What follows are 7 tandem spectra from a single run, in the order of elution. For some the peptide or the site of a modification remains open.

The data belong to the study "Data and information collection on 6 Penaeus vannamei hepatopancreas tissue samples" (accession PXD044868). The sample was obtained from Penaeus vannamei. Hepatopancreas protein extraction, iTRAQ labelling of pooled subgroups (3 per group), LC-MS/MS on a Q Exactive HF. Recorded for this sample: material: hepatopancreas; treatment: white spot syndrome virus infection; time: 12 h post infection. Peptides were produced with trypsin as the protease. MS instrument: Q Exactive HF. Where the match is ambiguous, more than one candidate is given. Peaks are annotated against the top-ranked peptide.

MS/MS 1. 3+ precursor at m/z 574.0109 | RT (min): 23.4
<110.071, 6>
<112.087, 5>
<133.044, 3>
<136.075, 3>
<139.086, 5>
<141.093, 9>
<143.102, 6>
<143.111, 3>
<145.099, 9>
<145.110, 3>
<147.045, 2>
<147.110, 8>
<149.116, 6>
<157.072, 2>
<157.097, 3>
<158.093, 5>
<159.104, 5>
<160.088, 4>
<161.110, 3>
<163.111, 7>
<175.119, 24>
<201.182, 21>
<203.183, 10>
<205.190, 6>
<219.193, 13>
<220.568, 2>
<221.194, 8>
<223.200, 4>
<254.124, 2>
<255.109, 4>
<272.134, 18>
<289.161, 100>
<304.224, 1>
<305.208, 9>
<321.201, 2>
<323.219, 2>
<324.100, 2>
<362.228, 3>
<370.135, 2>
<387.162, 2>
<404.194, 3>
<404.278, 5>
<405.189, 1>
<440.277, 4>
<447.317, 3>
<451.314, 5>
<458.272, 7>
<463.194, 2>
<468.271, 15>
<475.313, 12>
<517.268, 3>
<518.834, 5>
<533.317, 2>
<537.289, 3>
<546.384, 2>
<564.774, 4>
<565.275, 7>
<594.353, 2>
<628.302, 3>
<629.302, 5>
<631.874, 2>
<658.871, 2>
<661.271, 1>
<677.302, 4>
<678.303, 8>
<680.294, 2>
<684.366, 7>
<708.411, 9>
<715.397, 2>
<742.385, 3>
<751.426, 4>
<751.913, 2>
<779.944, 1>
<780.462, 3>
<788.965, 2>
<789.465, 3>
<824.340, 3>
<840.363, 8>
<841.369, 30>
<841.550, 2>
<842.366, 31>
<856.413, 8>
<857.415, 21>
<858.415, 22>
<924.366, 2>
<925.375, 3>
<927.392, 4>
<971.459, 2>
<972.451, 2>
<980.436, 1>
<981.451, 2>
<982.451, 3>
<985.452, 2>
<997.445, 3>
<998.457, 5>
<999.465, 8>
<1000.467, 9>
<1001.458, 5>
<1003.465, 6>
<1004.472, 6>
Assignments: 175.119 is y1+, 458.272 is y4+, 684.366 is y6+, 594.353 is y8++, 658.871 is y9++, 404.278 is b1+, 533.317 is b2+, 518.834 is b4++, 631.874 is b6++, 158.093 is y1-NH3+, 715.397 is b8-NH3++, 112.087 is immonium R-NH3
Possible identities:
#1 (+304.21)-VEAK(+304.21)PEPSVR	0.45

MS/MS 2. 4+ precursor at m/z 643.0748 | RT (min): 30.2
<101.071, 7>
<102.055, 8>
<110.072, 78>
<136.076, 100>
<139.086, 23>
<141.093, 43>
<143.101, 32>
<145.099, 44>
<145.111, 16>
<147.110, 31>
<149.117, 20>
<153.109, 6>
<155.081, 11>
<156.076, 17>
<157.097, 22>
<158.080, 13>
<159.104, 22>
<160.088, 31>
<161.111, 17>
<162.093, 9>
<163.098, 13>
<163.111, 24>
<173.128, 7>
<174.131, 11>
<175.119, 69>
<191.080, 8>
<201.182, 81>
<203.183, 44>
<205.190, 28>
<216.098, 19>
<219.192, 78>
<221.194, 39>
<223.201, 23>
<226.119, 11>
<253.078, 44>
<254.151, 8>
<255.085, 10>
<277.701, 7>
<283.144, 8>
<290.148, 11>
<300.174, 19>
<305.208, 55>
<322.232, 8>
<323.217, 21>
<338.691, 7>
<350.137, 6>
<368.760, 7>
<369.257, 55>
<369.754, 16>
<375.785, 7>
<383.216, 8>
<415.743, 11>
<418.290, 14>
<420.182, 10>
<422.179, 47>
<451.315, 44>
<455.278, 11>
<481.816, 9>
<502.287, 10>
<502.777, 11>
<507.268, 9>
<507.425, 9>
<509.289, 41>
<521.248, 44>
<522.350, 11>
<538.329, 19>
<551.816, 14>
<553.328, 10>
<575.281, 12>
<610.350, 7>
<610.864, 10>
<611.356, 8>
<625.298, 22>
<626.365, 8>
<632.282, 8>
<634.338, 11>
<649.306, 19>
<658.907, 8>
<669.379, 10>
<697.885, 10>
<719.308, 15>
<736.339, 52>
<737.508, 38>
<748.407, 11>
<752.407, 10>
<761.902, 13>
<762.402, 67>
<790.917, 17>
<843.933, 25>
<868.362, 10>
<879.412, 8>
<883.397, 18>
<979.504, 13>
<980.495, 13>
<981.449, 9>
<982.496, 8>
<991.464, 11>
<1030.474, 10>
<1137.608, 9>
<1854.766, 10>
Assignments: 175.119 is y1+, 422.179 is y3+, 521.248 is y4+, 649.306 is y5+, 736.339 is y6+, 883.397 is y7+, 868.362 is y15++, 737.508 is b1+, 369.257 is b1++, 481.816 is b3++, 669.379 is b7++, 697.885 is b8++, 762.402 is b9++, 843.933 is b10++, 632.282 is y5-NH3+, 719.308 is y6-NH3+, 101.071 is immonium Q, 102.055 is immonium E, 136.076 is immonium Y
Possible identities:
#1 (+304.21)-K(+304.21)PQAC(+57.02)GSGEYFSQVSC(+57.02)R	0.99
Theoretical neutral mass: 2568.2675 Da; Matched intensity: 29%; Cleavages seen: 12 of 16; Source protein: Vascular endothelial growth factor 2 (VEGF2, A0A0S1LII1); Protein positions: 290-306

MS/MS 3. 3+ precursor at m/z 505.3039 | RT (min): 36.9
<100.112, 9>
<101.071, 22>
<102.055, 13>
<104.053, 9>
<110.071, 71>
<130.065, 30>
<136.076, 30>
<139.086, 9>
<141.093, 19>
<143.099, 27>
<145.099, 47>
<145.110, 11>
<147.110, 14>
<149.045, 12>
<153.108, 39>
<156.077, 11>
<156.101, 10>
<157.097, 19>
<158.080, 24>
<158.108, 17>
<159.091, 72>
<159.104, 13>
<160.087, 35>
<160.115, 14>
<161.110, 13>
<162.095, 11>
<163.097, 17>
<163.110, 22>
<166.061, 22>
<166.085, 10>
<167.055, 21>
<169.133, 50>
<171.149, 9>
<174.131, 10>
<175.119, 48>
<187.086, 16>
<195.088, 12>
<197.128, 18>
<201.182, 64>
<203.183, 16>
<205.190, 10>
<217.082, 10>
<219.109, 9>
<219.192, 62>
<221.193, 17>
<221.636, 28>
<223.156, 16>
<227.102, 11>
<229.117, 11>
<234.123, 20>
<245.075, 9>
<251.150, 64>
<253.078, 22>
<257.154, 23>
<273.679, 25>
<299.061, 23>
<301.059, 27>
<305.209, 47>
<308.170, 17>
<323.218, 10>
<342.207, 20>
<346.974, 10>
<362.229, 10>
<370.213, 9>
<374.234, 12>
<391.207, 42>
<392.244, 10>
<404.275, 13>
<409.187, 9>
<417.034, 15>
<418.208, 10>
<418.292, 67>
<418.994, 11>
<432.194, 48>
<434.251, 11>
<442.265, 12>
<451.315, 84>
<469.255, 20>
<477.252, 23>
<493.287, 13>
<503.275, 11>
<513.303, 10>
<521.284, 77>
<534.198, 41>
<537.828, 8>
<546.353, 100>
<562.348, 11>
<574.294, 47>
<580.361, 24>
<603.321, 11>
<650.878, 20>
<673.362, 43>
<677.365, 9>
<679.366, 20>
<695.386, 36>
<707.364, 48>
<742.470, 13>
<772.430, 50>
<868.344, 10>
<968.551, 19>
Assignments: 175.119 is y1+, 418.208 is y3+, 574.294 is y5+, 673.362 is y6+, 772.430 is y7+, 968.551 is y9+, 418.292 is b1+, 546.353 is b2+, 742.470 is b4+, 101.071 is immonium Q, 102.055 is immonium E
Possible identities:
#1 (+304.21)-LQPVVVGVNER	0.90
Theoretical neutral mass: 1512.8931 Da; Matched intensity: 18%; Cleavages seen: 7 of 10; Source protein: Putative titin isoform X4 (C7M84_016131, A0A423SNU7); Protein positions: 1880-1890

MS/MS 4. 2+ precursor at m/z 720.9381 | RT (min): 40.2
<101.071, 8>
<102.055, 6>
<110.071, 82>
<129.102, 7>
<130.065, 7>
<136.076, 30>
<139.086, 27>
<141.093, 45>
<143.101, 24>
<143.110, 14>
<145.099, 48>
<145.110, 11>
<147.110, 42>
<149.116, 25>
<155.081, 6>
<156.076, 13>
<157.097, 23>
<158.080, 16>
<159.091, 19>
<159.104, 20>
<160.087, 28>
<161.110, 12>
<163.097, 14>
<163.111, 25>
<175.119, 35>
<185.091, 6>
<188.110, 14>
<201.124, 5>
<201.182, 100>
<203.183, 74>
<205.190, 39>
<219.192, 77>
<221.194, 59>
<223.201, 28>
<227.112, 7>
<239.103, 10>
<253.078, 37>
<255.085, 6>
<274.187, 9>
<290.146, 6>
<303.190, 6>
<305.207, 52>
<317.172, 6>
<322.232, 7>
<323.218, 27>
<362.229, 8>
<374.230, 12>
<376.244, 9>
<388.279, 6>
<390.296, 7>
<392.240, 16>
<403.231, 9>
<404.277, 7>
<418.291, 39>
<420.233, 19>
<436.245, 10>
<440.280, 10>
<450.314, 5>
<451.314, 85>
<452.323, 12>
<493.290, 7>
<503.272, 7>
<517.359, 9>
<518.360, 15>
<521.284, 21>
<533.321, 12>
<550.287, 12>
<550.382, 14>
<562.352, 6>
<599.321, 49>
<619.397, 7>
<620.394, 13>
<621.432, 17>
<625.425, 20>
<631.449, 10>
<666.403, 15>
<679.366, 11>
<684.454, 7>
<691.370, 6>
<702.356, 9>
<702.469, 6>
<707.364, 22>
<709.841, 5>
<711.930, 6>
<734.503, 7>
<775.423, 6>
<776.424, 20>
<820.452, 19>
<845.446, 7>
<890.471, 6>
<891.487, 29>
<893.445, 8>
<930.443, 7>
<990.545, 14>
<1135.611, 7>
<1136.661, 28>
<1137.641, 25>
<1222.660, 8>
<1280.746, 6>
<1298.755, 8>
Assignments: 451.314 is y1+, 550.382 is y2+, 621.432 is y3+, 734.503 is y4+, 392.240 is b1+, 521.284 is b2+, 707.364 is b3+, 820.452 is b4+, 891.487 is b5+, 990.545 is b6+, 503.272 is b2-H2O+, 493.290 is a2+, 679.366 is a3+, 711.930 is precursor-H2O++, 102.055 is immonium E, 159.091 is immonium W
Possible identities:
#1 (+304.21)-SEWLAVK(+304.21)	0.85
Theoretical neutral mass: 1439.8598 Da; Matched intensity: 15%; Cleavages seen: 6 of 6

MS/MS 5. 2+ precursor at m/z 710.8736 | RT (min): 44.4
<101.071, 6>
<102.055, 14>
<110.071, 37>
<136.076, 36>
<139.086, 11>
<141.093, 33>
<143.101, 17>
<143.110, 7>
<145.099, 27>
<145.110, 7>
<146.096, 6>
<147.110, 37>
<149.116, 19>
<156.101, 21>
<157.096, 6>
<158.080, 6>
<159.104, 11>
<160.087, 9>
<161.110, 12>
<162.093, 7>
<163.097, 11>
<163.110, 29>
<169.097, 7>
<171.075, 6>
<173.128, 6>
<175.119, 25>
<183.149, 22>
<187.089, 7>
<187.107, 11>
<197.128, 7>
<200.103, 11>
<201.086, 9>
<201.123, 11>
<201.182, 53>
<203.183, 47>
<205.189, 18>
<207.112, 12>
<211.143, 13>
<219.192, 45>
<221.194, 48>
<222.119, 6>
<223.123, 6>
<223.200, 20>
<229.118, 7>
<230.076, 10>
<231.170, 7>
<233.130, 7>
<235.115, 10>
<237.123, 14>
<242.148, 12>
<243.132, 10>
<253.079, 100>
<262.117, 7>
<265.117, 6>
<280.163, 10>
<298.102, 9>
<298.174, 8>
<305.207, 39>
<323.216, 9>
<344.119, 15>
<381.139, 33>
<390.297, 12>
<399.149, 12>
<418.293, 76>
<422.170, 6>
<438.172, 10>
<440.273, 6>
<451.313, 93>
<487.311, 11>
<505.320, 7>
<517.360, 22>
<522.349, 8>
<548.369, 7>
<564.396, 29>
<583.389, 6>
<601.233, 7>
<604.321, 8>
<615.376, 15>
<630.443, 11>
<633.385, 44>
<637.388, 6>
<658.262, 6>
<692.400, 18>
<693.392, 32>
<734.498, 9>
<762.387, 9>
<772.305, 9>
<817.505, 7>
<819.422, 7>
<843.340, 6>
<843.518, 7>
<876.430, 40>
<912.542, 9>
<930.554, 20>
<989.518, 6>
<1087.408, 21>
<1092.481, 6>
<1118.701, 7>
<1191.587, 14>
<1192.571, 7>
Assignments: none made
Possible identities: unidentified

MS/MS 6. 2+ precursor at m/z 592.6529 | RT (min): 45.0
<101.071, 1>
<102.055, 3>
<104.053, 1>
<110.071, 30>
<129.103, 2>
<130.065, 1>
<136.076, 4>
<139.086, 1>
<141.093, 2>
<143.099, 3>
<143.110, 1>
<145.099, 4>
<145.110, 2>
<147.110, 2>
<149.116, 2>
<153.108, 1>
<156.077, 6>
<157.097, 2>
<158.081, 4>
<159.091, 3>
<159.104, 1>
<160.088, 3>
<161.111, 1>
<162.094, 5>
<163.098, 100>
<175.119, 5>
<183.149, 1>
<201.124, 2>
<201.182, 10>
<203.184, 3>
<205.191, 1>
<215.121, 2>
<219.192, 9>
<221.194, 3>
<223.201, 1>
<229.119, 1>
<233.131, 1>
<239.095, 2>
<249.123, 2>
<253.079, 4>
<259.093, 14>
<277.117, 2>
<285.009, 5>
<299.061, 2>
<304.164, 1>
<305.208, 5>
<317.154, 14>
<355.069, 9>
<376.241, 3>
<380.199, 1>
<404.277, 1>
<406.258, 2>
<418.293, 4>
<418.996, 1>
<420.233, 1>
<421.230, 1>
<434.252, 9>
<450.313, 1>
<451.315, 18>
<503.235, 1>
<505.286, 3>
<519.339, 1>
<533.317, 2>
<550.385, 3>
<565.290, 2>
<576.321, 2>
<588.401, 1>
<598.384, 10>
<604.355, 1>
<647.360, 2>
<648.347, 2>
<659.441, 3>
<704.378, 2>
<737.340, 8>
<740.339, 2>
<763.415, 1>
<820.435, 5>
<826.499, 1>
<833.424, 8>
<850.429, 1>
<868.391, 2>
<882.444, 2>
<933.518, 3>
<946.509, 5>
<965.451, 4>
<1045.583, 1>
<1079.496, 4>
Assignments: none made
Possible identities: unidentified

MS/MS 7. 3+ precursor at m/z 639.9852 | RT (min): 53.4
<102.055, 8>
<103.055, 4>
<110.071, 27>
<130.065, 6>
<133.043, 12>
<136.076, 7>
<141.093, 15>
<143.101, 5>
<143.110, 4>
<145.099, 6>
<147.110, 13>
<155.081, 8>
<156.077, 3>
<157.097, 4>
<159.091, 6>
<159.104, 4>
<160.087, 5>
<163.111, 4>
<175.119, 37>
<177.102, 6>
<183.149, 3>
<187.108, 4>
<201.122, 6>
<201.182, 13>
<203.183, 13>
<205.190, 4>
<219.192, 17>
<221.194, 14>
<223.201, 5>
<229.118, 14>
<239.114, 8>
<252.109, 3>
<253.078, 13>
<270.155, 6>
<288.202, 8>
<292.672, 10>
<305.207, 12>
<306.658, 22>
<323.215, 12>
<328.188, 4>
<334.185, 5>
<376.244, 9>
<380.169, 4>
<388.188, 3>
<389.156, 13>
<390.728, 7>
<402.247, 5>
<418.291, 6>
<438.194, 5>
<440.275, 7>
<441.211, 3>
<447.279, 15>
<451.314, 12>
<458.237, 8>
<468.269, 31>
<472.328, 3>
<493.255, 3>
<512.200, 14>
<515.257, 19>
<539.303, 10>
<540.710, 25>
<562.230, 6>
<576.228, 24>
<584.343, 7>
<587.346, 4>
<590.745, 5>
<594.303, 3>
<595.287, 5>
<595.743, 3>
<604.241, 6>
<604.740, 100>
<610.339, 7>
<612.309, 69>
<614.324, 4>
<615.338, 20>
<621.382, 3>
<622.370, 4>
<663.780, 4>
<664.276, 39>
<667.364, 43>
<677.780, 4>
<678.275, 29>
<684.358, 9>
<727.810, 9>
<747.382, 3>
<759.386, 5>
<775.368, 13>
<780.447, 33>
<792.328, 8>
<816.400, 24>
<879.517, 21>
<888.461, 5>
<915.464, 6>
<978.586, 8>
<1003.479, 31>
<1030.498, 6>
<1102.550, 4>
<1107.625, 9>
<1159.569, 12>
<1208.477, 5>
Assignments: none made
Possible identities: no confident match